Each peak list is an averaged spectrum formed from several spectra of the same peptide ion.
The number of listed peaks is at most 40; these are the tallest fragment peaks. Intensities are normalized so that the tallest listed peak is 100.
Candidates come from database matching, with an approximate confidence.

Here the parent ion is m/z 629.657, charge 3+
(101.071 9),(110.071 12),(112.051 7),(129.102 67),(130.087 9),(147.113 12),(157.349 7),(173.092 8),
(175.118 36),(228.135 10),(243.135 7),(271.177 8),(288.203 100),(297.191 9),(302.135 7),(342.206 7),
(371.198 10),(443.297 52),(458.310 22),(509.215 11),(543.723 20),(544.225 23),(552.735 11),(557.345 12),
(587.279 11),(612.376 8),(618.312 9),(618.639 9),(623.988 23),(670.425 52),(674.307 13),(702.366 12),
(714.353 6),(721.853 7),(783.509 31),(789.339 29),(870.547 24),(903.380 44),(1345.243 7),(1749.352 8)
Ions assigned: y1-18 = 129.102, y1-17 = 130.087, y1 = 147.113, int(LN) = 228.135, int(PAK) = 297.191, y4 = 443.297, b9^2+ = 509.215, b10-18^2+ = 543.723, b10-18^2+ 13C = 544.225, b10^2+ = 552.735, y5 = 557.345, b5 = 587.279, precursor-17^3+ = 623.988, y6 = 670.425, b6 = 674.307, y7 = 783.509, b7 = 789.339, y8 = 870.547, b8 = 903.380
Top hit: RVDESSDNNSLLNPAKK - very strong, 99%
Formula: C77H131N25O30
Theoretical neutral mass: 1885.9494 Da
Bonds covered: 10 of 16
Protein: Kdo(2)-lipid A phosphoethanolamine 7''-transferase (eptB, P37661)
Protein positions: 220-236
Protein's organism: Escherichia coli

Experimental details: The sample comes from Escherichia coli. Which fragmentation method? HCD.